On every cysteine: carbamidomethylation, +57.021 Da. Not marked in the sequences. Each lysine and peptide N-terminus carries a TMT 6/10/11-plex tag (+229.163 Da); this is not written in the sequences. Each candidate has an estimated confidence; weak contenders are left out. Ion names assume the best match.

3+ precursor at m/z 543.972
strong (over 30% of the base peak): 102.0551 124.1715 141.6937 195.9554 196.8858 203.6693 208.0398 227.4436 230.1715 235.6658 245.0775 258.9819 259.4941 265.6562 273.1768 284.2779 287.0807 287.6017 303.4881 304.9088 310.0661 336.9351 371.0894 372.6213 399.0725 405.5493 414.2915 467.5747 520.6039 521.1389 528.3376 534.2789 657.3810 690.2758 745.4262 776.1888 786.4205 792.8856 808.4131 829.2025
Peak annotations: 745.4262 (y6) | 414.2915 (b2 +IA) | 528.3376 (b3 +N) | 657.3810 (b4 +E) | 786.4205 (b5 +E) | 102.0551 (imm E) | 230.1715 (intact tag)
Candidate peptides:
1) IANEEVTNELLR 90%
PTMs: only the fixed ones
Intensity explained: 27%
Protein match: TOM1-like protein 2 (MGAL_10B092367A, A0A8B6GRI0)
Protein positions: 173-184
Species: Mytilus galloprovincialis
Measured neutral mass: 1628.894 Da
Stretches of unproven order: I1-A2, T7-R12

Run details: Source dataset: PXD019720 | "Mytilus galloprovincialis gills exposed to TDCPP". Taxonomy: Mytilus galloprovincialis. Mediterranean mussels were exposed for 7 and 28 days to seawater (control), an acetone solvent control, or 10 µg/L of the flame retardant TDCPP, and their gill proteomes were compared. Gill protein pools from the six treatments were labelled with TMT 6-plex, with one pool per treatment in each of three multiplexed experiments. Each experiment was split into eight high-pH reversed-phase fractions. Sample conditions: run type: fraction series; material: gills; mixed conditions: control, solvent control (acetone) and TDCPP 10 µg/L at 7 and 28 days; extract: high pH reversed-phase peptide fraction; fraction: fraction 3. Proteins were digested with trypsin. The data come from LTQ Orbitrap Elite.